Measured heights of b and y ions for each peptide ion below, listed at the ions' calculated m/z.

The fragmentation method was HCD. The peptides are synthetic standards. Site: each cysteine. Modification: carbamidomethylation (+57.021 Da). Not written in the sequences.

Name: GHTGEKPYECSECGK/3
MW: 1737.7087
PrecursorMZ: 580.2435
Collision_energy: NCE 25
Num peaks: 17
147.113 9 y1
195.088 109 b2
204.134 6 y2
296.135 30 b3
364.165 11 y3
435.709 7 b8++
493.208 9 y4
500.230 9 b9++
565.218 22 y9++
580.240 999 y5
580.245 999 b10++
629.266 12 y10++
722.298 82 y12++
740.270 19 y6
772.821 237 y13++
869.313 14 y7
1129.429 28 y9

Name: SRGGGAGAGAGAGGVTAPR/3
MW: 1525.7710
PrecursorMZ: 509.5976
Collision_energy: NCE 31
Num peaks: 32
175.119 44 y1
272.135 19 b7++
272.166 132 y5++
272.172 132 y2
307.654 67 b8++
329.188 18 y7++
336.165 229 b9++
343.209 160 y3
358.183 19 b4
371.683 210 b10++
400.194 354 b11++
415.205 18 b5
435.712 85 b12++
444.257 661 y4
464.223 105 b13++
486.242 73 b6
492.734 54 b14++
543.325 96 y5
592.792 33 b16++
600.346 318 y6
614.300 169 b8
657.368 999 y7
671.322 571 b9
728.405 165 y8
742.359 241 b10
785.426 441 y9
799.381 345 b11
856.464 25 y10
870.418 58 b12
913.485 22 y11
927.439 25 b13
984.461 93 b14

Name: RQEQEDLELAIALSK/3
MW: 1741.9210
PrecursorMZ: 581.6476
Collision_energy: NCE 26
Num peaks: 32
147.113 48 y1
234.145 196 y2
266.179 12 y5++
271.638 21 b4++
285.167 67 b2
336.159 46 b5++
347.229 166 y3
358.239 125 y7++
393.672 243 b6++
414.210 116 b3
418.266 348 y4
422.761 16 y8++
450.215 154 b7++
479.303 32 y9++
514.736 294 b8++
531.350 547 y5
542.268 210 b4
571.278 208 b9++
602.387 999 y6
606.796 193 b10++
663.338 54 b11++
671.311 138 b5
698.857 15 b12++
715.471 876 y7
786.338 944 b6
844.514 547 y8
899.422 413 b7
957.598 66 y9
1028.464 799 b8
1072.625 71 y10
1141.548 14 b9
1212.585 77 b10

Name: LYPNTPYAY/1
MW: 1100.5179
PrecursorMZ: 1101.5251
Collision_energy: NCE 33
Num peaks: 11
182.081 59 y1
253.118 116 y2
277.155 83 b2
374.207 34 b3
416.182 153 y3
488.250 14 b4
513.234 999 y4
589.298 23 b5
614.282 234 y5
825.378 180 y7
988.441 28 y8

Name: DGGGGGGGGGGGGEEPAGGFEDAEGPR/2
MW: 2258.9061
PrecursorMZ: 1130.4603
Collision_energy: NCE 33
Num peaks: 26
175.119 43 y1
272.172 61 y2
329.193 367 y3
344.120 27 b5
458.236 75 y4
515.184 40 b8
529.273 297 y5
572.206 34 b9
629.227 26 b10
644.300 154 y6
686.249 24 b11
743.270 35 b12
773.342 100 y7
920.411 76 y8
929.334 39 b14
977.432 91 y9
1034.454 318 y10
1058.377 41 b15
1105.491 61 y11
1202.544 999 y12
1331.586 150 y13
1460.629 58 y14
1517.650 90 y15
1574.672 81 y16
1631.693 55 y17
1688.715 36 y18

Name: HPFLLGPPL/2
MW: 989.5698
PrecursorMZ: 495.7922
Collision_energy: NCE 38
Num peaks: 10
132.102 81 y1
229.155 706 y2
235.119 493 b2
326.207 280 y3
382.187 113 b3
495.271 271 b4
496.313 79 y5
608.355 52 b5
665.377 999 b6
762.430 36 b7

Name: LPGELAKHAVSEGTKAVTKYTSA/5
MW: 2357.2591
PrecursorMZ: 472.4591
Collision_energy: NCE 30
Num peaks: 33
177.087 567 y2
211.144 124 b2
278.135 140 y3
397.208 388 b4
423.745 215 b8++
441.198 81 y4
459.264 437 b9++
464.249 78 b14+++
484.774 169 y9++
510.292 112 b5
535.298 209 y10++
550.621 544 y16+++
552.314 87 b11++
563.809 525 y11++
569.293 263 y5
593.320 119 y17+++
597.332 174 b18+++
616.835 100 b12++
616.999 150 y18+++
628.330 270 y12++
640.030 75 b19+++
645.346 128 b13++
654.693 163 y19+++
670.341 725 y6
671.846 999 y13++
694.385 139 b20+++
697.708 145 y20+++
716.715 575 y21+++
721.380 197 y14++
756.899 570 y15++
769.409 473 y7
825.428 259 y16++
840.446 475 y8